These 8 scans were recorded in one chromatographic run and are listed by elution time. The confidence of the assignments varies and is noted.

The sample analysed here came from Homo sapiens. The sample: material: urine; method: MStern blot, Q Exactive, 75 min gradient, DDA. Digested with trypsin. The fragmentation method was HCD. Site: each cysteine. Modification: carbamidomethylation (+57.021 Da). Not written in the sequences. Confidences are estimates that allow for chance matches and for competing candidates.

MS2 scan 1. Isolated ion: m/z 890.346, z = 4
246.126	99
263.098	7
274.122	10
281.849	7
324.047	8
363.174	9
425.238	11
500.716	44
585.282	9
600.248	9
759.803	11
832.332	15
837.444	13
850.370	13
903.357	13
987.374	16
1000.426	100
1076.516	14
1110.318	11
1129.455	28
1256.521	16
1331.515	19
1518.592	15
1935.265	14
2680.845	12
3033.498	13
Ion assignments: 585.282 (y5) | 832.332 (y7 +SC) | 903.357 (y8 +A) | 1000.426 (y9 +P) | 500.716 (y9++) | 1129.455 (y10 +E) | 1331.515 (y12 +SD) | 274.122 (b2 +CI) | 246.126 (a2) | 363.174 (internal PQH)
Suggested sequence: CIPQHWYCDQETDCFDASDEPASCGHSER selected as M+1 (highly likely, 90%)
From protein: Low-density lipoprotein receptor-related protein 2 (LRP2, P98164); Residues: 2876-2904; Order not shown by the fragments: C1-I2, P3-A17, S18-D19, S23-C24, G25-R29

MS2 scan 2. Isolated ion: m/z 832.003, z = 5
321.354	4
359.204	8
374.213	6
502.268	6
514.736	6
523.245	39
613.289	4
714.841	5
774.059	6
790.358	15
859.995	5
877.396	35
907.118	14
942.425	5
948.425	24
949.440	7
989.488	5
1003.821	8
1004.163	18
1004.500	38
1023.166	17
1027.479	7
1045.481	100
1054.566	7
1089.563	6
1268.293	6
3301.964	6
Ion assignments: 374.213 (y3 +QAR) | 502.268 (y4 +Q) | 790.358 (y6 +CQ) | 877.396 (y7 +S) | 948.425 (y8 +A) | 1045.481 (y9 +P) | 523.245 (y9++) | 1054.566 (b19++) | 1003.821 (b28+++) | 1027.479 (y9-H2O) | 514.736 (y9-NH3++) | 1089.563 (b20-NH3++) | 1004.163 (b28+++ isotope) | 1004.500 (b28+++ 2nd isotope)
Suggested sequence: ALASECAQHLSLPLRYVVVSHTAGSSCNTPASCQQQAR selected as M+1 (about even, 40%); alternatively ALASECAQHLSLPLRYVVVSHTAGSSCN[Deamidated]TPASCQQQAR (less likely, 15%); alternatively something else (about even, 45%)

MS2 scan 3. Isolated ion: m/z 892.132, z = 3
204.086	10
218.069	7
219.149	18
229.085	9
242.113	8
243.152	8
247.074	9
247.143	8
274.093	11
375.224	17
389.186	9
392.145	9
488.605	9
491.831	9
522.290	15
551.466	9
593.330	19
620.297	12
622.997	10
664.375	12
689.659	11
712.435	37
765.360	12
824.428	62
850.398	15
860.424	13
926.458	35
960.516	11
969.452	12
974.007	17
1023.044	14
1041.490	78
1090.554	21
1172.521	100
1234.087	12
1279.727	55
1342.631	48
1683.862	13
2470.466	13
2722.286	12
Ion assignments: 375.224 (y3 +VEK) | 522.290 (y4 +F) | 593.330 (y5 +A) | 664.375 (y6 +A) | 926.458 (y8 +DF) | 1041.490 (y9 +D) | 1172.521 (y10 +M) | 1342.631 (y12 +AV) | 389.186 (b3-NH3) | 219.149 (internal FV-CO) | 247.074 (internal MD) | 247.143 (internal FV)
Suggested sequence: [Carbamyl]-HKPKATKEQLKAVMDDFAAFVEK (highly likely, 90%)
From protein: Albumin (ALB, P02768); Residues: 559-581; Order not shown by the fragments: H1-K11, A12-V13, D16-F17, V21-K23

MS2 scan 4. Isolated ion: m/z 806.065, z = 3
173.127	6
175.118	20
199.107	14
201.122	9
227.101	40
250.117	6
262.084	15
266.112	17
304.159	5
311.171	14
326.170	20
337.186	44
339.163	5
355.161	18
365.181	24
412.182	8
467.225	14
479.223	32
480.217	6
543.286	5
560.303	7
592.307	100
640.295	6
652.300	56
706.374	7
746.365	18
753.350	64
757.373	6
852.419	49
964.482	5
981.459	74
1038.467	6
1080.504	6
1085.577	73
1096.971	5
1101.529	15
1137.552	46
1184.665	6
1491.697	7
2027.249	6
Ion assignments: 175.118 (y1 +R) | 304.159 (y2 +E) | 467.225 (y3 +Y) | 652.300 (y5 +GQ) | 753.350 (y6 +T) | 852.419 (y7 +V) | 981.459 (y8 +E) | 1137.552 (y10 +GV) | 1491.697 (y13 +PEQ) | 746.365 (y13++) | 266.112 (b3-NH3) | 365.181 (b4-NH3) | 479.223 (b5-NH3) | 592.307 (b6-NH3) | 173.127 (internal LS-CO) | 199.107 (internal PE-CO) | 201.122 (internal LS) | 227.101 (internal PE) | 311.171 (internal PVN) | 355.161 (internal PEQ) | 412.182 (internal PEQG) | 640.295 (internal PEQGVE)
Suggested sequence: QGPVNLLSDPEQGVEVTGQYER selected as M+1 (more likely than not, 80%); alternatively Q[Deamidated]GPVNLLSDPEQGVEVTGQYER (less likely, 5%); alternatively something else (less likely, 15%)
From protein: Inter-alpha-trypsin inhibitor heavy chain H4 (ITIH4, Q14624); Residues: 754-775

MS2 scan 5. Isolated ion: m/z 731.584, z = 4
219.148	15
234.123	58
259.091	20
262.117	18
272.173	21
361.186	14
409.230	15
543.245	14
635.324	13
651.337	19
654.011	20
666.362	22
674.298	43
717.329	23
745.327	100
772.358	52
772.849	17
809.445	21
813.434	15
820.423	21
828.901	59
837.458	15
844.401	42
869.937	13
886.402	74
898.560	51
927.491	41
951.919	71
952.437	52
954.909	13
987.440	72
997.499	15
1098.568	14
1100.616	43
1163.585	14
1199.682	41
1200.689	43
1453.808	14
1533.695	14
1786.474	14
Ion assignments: 272.173 (y2 +PR) | 409.230 (y3 +H) | 666.362 (y6 +GSI) | 813.434 (y7 +F) | 772.358 (y13++) | 828.901 (y14++ +L) | 886.402 (y15++ +D) | 951.919 (y16++ +M) | 987.440 (y17++ +A) | 954.909 (b16-H2O++)
Suggested sequence: [Acetyl]-MPNTFM[Oxidation]AVAMDLCDRDSPFGSIHPR (more likely than not, 70%); alternatively [Acetyl]-M[Oxidation]PNTFMAVAMDLCDRDSPFGSIHPR (less likely, 20%)
From protein: Sialate O-acetylesterase (SIAE, Q9HAT2); Residues: 355-379

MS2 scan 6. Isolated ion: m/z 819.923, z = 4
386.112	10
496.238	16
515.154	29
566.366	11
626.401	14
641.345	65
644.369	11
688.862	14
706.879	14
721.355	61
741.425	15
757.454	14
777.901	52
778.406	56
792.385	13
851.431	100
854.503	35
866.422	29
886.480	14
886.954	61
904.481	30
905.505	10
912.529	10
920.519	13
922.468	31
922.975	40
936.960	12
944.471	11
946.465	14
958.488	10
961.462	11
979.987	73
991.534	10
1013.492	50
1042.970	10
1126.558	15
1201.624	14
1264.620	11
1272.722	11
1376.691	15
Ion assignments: 641.345 (y12++) | 721.355 (y13++ +C) | 777.901 (y14++ +I) | 851.431 (y15++ +F) | 886.954 (y16++ +A) | 922.468 (y17++ +A) | 979.987 (y18++ +D) | 904.481 (b9) | 886.480 (b9-H2O) | 1201.624 (b12-H2O) | 778.406 (y14++ isotope) | 922.975 (y17++ isotope)
Suggested sequence: EVGTPHGIILDSVDAAFICPGSSRLHIMAGR (highly likely, 90%)
From protein: Hemopexin (HPX, P02790); Residues: 348-378; Order not shown by the fragments: E1-I9, L10-V13, P20-R31

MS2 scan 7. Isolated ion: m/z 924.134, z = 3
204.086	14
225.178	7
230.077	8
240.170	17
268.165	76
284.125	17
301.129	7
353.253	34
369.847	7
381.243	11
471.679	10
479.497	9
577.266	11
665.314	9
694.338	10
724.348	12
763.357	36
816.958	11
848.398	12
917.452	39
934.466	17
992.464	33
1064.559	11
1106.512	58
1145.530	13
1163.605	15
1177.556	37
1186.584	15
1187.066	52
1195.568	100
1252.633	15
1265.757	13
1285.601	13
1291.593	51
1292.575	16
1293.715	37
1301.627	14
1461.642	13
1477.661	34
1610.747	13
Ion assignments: 577.266 (y4) | 763.357 (y5 +W) | 992.464 (y7 +TQ) | 1106.512 (y8 +N) | 1177.556 (y9 +A) | 1291.593 (y10 +N) | 1477.661 (y11 +W) | 1195.568 (y19++) | 268.165 (b3 +GPL) | 381.243 (b4 +L) | 1293.715 (b12) | 1186.584 (y19-H2O++) | 1187.066 (y19-NH3++) | 240.170 (a3) | 353.253 (a4) | 301.129 (internal WN)
Suggested sequence: GPLLPNRPFTTVWNANTQWCLER (highly likely, 90%)
From protein: Hyaluronidase-1 (HYAL1, Q12794); Residues: 24-46; Order not shown by the fragments: G1-L3, P5-V12, T17-Q18, C20-R23

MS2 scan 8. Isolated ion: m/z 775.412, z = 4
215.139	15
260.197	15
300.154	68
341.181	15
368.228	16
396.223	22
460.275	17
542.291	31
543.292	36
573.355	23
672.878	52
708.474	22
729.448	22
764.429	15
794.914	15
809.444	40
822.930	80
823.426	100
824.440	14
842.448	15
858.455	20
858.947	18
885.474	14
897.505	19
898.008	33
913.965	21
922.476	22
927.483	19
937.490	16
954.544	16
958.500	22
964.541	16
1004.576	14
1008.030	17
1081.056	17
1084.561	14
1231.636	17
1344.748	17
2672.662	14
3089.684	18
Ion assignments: 260.197 (y2 +LK) | 460.275 (y4 +AE) | 573.355 (y5 +I) | 729.448 (y7 +GV) | 1004.576 (y9 +FQ) | 1344.748 (y12 +PDK) | 672.878 (y12++) | 822.930 (y16++) | 858.455 (y17++ +A) | 922.476 (y18++ +Q) | 1081.056 (y21++ +FVA) | 300.154 (b3 +GLE) | 937.490 (b10) | 1084.561 (b11 +F) | 913.965 (y18-NH3++) | 341.181 (internal PDK) | 396.223 (internal PGAGL) | 543.292 (internal PGAGLF) | 823.426 (y16++ isotope)
Suggested sequence: GLELEPGAGLFVAQAGGADPDKFQGVIAELK selected as M+1 (highly likely, 90%)
From protein: Collagen alpha-1(XVIII) chain (COL18A1, P39060); Residues: 609-639; Order not shown by the fragments: G1-E3, L4-L10, V12-A13, G16-D19, P20-K22, F23-Q24, G25-V26, A28-E29, L30-K31